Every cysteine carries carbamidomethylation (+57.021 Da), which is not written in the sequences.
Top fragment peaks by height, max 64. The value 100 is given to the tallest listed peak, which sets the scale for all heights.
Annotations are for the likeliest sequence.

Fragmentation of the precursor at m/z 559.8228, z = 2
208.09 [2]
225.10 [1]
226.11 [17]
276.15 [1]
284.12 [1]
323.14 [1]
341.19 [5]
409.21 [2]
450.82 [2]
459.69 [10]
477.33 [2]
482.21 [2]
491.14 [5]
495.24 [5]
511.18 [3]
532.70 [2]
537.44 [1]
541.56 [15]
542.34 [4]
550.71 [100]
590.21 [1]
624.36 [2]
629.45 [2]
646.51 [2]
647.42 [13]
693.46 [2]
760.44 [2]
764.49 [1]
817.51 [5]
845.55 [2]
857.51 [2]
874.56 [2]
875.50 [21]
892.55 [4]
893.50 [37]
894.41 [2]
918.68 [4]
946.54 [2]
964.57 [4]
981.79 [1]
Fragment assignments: 208.09 [y2-18]; 226.11 [y2]; 450.82 [y9-18^2]; 459.69 [y9^2]; 477.33 [y4]; 495.24 [y10^2]; 511.18 [b6-18]; 550.71 [prec-18^2]; 624.36 [b7-18]; 647.42 [y6]; 817.51 [y8]; 875.50 [b9-18]; 893.50 [b9]; 894.41 [b9 M+1]; 918.68 [y9]; 946.54 [b10-18]; 964.57 [b10]
ID: EATGLGLK[Label:13C(6)15N(2)]DAK[Label:13C(6)15N(2)]
Certainty: 99%
Mods: a heavy SILAC label on K8 and a heavy SILAC label on K11; Formula: C35[13C]12H83N9[15N]4O17; Theoretical neutral mass: 1117.6314 Da; Error: -0.3 ppm; Intensity explained: 79%; Bonds covered: 7 of 10; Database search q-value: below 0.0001; Protein: Large ribosomal subunit protein bL12 (rplL, A6QEJ2); Position in protein: 76-86; Neutral mass: 1117.631 Da

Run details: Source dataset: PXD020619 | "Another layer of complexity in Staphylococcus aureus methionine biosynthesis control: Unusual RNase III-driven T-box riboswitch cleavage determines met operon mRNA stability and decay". Derived from Staphylococcus aureus subsp. aureus str. Newman. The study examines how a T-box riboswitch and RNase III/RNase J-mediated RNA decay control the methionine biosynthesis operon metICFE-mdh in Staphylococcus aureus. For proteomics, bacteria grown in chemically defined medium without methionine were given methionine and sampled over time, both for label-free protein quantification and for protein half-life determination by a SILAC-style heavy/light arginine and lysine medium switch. Sample details: strain: Newman; material: cells; medium: chemically defined medium without methionine; treatment: methionine addition after methionine deprivation; dose: 10 mM methionine. The peptides result from digestion with trypsin. Fragment masses are of low resolution, good to about 0.5 m/z.